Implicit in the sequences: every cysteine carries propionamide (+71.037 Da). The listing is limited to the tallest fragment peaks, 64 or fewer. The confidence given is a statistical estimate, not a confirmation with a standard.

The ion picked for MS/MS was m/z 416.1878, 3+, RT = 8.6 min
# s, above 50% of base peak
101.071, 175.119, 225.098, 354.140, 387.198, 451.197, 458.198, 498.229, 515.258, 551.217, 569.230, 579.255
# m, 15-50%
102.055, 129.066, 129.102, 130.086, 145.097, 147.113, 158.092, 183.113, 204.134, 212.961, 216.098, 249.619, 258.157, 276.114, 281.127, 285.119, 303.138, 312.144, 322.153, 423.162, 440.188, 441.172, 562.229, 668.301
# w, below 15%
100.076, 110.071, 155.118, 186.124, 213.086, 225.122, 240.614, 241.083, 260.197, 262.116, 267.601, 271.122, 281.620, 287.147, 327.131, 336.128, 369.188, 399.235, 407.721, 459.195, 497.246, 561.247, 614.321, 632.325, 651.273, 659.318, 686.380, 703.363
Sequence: SHESQVQEM[Oxidation]R [99%]
Mods: oxidation on M9; Elemental formula: C48H79N17O20S; Precursor mass error: +0.6 ppm; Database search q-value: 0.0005; Source protein: Myosin-11 (MYH11, A0A3Q1LWN6); Protein positions: 1196-1205
Annotation: 101.07: immonium Q | 102.06: immonium E | 110.07: immonium H | 158.09: y1-NH3 | 175.12: y1 | 216.10: int SQ | 225.10: b2 | 258.16: y2-CH4SO | 276.11: b5-H2O++ | 281.13: y4-H2O++ | 281.62: y4-NH3++ | 285.12: b5++ | 322.15: y2 | 336.13: b3-H2O | 354.14: b3 | 387.20: y3-CH4SO | 423.16: b4-H2O | 441.17: b4 | 451.20: y3 | 515.26: y4-CH4SO | 551.22: b5-H2O | 561.25: y4-H2O | 562.23: y4-NH3 | 569.23: b5 | 579.26: y4 | 614.32: y5-CH4SO | 651.27: b6-NH3 | 668.30: b6

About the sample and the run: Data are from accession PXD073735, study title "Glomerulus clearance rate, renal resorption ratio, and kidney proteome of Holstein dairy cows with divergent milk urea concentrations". The sample originates from Bos taurus. The proteins had been digested by trypsin. Source instrument: Q Exactive HF.